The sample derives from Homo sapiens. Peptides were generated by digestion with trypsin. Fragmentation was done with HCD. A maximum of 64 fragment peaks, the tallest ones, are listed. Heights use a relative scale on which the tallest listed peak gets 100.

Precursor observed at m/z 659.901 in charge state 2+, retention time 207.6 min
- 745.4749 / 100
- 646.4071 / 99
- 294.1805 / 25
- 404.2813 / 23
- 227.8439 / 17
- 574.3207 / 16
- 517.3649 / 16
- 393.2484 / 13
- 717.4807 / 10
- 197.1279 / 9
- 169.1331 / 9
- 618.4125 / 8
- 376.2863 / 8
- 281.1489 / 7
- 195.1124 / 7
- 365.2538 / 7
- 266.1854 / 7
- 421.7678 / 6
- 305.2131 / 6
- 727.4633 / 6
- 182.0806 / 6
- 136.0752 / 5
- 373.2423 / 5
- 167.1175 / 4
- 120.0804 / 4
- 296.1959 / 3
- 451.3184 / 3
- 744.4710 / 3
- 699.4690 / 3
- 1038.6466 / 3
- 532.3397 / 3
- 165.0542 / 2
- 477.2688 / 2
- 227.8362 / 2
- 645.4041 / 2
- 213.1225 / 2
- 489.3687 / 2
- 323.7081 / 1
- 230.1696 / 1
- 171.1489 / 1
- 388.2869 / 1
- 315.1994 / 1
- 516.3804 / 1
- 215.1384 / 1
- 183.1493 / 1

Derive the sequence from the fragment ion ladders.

Precursor neutral mass is 1317.787 Da (m/z 659.901, charge state 2+).

Stepping through the y ions from the C-terminus, beginning from water plus a proton (19.018):
y1 182.0806: +163.0628 = Y
y2 281.1489: +99.0683 = V
y4 477.2688: +196.1199 = a gap that fits P + V (order open)
y5 574.3207: +97.0519 = P
The gap from the last y ion to the whole peptide (MH+) is 744.47, which corresponds to a gap that this step does not resolve

The b series goes from the N-terminus, and its starting value is a proton (1.007):
b1 404.2813: +403.2740 = V with the terminal +304.21
b2 517.3649: +113.0836 = L/I
b3 646.4071: +129.0422 = E
b4 745.4749: +99.0678 = V
b ion 1038.6466: +293.1717 = a gap that fits H + R (order open)
End of the b ladder to MH+ - H2O: 262.14 = a gap that fits V + Y (order open)

Together the steps give (+304.21)-VLEVP{196.1199}VY, with each open stretch written as its mass. L is written for L/I.

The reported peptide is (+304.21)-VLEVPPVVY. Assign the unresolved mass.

196.1199 = PV (calculated 196.121)
Peptide mass: 1317.787 Da (calculated).

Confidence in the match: 99%
Fragment ions:
182.0806  y1
281.1489  y2
477.2688  y4
574.3207  y5
404.2813  b1
517.3649  b2
646.4071  b3
745.4749  b4
1038.6466  b7
727.4633  b4-H2O
376.2863  a1
489.3687  a2
618.4125  a3
717.4807  a4
167.1175  PP-CO internal
169.1331  VP-CO internal
195.1124  PP internal
197.1279  VP internal
294.1805  VPP internal
296.1959  PVV internal
393.2484  VPPV internal
136.0752  imm(Y)
305.2131  tag ion